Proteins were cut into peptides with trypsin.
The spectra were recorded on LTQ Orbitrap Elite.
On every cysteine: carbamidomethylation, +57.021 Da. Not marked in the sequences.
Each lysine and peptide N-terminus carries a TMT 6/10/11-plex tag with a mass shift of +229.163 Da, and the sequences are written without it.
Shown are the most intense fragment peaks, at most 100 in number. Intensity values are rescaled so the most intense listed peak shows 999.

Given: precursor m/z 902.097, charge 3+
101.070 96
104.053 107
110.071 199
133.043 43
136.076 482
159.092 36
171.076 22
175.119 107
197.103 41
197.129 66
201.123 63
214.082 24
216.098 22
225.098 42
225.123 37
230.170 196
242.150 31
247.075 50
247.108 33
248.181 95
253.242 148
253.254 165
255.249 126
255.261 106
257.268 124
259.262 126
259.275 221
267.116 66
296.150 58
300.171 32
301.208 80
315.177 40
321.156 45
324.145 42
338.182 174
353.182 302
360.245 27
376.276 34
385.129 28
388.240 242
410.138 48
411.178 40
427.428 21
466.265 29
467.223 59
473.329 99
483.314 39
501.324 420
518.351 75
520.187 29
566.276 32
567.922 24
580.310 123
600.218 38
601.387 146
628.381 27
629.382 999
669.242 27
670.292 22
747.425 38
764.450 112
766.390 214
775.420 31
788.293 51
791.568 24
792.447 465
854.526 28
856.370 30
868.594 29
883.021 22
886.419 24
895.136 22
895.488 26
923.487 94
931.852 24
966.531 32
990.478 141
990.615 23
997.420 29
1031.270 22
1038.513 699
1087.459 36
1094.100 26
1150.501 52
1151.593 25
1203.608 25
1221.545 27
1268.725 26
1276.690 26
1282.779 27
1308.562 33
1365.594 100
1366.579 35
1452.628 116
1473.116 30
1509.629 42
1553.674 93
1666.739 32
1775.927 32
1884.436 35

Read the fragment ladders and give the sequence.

With a charge of 3+, the precursor at m/z 902.097 amounts to 2703.269 Da as a neutral molecule.

From the C-terminus, the y series, with water plus one proton (19.018) as its origin:
y1 175.119: +156.101 = R
y2 338.182: +163.063 = Y
y3 467.223: +129.041 = E
y4 580.310: +113.087 = L/I
y5 766.390: +186.080 = W
y7 990.478: +224.088 = possibly H + S
y8 1150.501: +160.023 = C(+57.02)
y9 1221.545: +71.044 = A
y10 1308.562: +87.017 = S
y11 1365.594: +57.032 = G
y12 1452.628: +87.034 = S
y13 1553.674: +101.046 = T
Difference between MH+ and the last y ion: 1150.60 = a gap (residues unknown)

Reading from the N-terminal end, the b series starts at a proton (1.007):
b1 301.208: +300.201 = A with the terminal +229.16
b2 388.240: +87.032 = S
b3 501.324: +113.084 = L/I
b4 629.382: +128.058 = Q
b5 792.447: +163.065 = Y
b6 923.487: +131.040 = M
b7 1038.513: +115.026 = D
b8 1151.593: +113.080 = L/I

These singly charged ions give only part of the sequence: ASLQYMDLTSGSAC[224.088]WLEYR. L = Leu or Ile.

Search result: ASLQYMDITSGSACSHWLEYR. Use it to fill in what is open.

Gap 224.088 -> SH (224.091)
The peptide's calculated mass is 2703.262 Da.

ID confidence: very high
What each peak is: immonium Q = 101.070; immonium M = 104.053; immonium H = 110.071; immonium C(cam) = 133.043; immonium Y = 136.076; immonium W = 159.092; y1 = 175.119; int(SH-CO) = 197.103; int(SL) = 201.123; int(GSA) = 216.098; int(SH) = 225.098; whole tag = 230.170; int(LQ) = 242.150; int(MD) = 247.075; int(HW-CO) = 296.150; int(WL) = 300.171; b1 = 301.208; y2-NH3 = 321.156; int(HW) = 324.145; y2 = 338.182; a2 = 360.245; int(CSH) = 385.129; b2 = 388.240; int(YMD) = 410.138; int(SHW) = 411.178; y3 = 467.223; a3 = 473.329; b3-H2O = 483.314; b3 = 501.324; int(HWLE) = 566.276; y4 = 580.310; a4 = 601.387; b4 = 629.382; a5 = 764.450; y5 = 766.390; b5-NH3 = 775.420; b5 = 792.447; y6-NH3 = 886.419; a6 = 895.488; b6 = 923.487; y7 = 990.478; b7 = 1038.513; y8 = 1150.501; b8 = 1151.593; y9 = 1221.545; y10 = 1308.562; y11 = 1365.594; y12 = 1452.628; y13 = 1553.674